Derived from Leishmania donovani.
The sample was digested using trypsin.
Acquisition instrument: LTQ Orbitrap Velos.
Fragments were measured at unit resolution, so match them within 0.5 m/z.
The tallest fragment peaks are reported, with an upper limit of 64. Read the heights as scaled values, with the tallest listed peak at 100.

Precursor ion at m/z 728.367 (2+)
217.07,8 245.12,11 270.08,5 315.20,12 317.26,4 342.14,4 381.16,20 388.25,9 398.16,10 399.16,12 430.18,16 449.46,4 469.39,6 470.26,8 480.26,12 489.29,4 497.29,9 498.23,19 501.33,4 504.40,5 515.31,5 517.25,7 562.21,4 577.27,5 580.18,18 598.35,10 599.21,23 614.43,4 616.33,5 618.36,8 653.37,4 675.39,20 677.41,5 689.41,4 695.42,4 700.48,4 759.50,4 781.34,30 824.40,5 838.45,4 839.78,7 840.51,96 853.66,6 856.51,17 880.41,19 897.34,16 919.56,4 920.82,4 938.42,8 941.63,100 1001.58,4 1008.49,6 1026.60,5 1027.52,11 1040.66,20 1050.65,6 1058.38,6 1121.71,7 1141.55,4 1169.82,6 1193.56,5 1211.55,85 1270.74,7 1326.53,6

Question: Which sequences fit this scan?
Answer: MLPSFVYTSDPAK (confident)

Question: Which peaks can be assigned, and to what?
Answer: 217.07: a2, 245.12: b2, 315.20: y3, 342.14: b3, 430.18: y4, 517.25: y5, 618.36: y6, 675.39: b6, 781.34: y7, 838.45: b7, 880.41: y8, 1008.49: b9-H2O, 1026.60: b9, 1027.52: y9, 1141.55: b10, 1193.56: y11-H2O, 1211.55: y11

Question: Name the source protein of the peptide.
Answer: Phosphotransferase (CGC20_22725, A0A3Q8IBX3), residues 69 to 81 (shared; other genes: 5).

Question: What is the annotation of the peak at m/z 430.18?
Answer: Assignment for m/z 430.18: y4, i.e. the last 4 residues (DPAK), charge 1+.